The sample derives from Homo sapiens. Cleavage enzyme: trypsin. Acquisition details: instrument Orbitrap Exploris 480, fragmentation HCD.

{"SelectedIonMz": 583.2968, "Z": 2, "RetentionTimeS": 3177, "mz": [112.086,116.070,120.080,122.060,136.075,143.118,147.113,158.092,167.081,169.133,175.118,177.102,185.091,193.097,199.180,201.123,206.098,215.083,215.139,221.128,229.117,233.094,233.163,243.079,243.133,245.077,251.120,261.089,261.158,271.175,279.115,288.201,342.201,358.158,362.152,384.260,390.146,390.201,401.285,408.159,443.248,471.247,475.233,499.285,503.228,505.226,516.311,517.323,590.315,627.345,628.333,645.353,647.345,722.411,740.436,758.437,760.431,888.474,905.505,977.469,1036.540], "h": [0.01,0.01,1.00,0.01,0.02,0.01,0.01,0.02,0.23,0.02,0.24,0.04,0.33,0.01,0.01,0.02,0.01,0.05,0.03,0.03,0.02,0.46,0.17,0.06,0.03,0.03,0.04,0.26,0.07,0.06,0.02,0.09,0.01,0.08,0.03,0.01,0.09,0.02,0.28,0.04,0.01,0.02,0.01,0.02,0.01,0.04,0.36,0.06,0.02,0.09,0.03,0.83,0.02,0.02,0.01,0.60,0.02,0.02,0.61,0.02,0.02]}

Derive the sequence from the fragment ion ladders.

The precursor's neutral mass is 1164.579 Da, given m/z 583.2968 and charge 2+.

Start at 19.018 (water plus a proton) and follow the y series from the C-terminus:
y1 175.118: +156.100 = R
y2 288.201: +113.083 = L/I
y3 401.285: +113.084 = L/I
y4 516.311: +115.026 = D
y5 645.353: +129.042 = E
y6 758.437: +113.084 = L/I
y7 905.505: +147.068 = F
y8 1036.540: +131.035 = M
Last y ion to whole peptide (MH+): 129.05 = E

b series read N-terminus first; origin at a proton (1.007):
b2 261.089: +260.082 = a gap (could be E + M, in either order)
b3 408.159: +147.070 = F

The spectrum is assigned to EMFLEDILR, calculated mass 1164.585 Da. The masses do not tell L from I, so that choice is not read from the ladders.

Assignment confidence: very strong
Assignments: 175.118 is y1+; 288.201 is y2+; 401.285 is y3+; 516.311 is y4+; 645.353 is y5+; 758.437 is y6+; 905.505 is y7+; 1036.540 is y8+; 261.089 is b2+; 408.159 is b3+; 158.092 is y1-NH3+; 271.175 is y2-NH3+; 384.260 is y3-NH3+; 499.285 is y4-NH3+; 627.345 is y5-H2O+; 628.333 is y5-NH3+; 888.474 is y7-NH3+; 243.079 is b2-H2O+; 390.146 is b3-H2O+; 503.228 is b4-H2O+; 233.094 is a2+; 201.123 is int. DI-CO; 215.139 is int. LE-CO; 229.117 is int. DI; 233.163 is int. FL-CO; 243.133 is int. LE; 245.077 is int. ED; 251.120 is int. MF-CO; 261.158 is int. FL; 279.115 is int. MF; 342.201 is int. DIL; 358.158 is int. LED; 390.201 is int. FLE; 505.226 is int. FLED; 112.086 is R-NH3 immonium; 120.080 is F immonium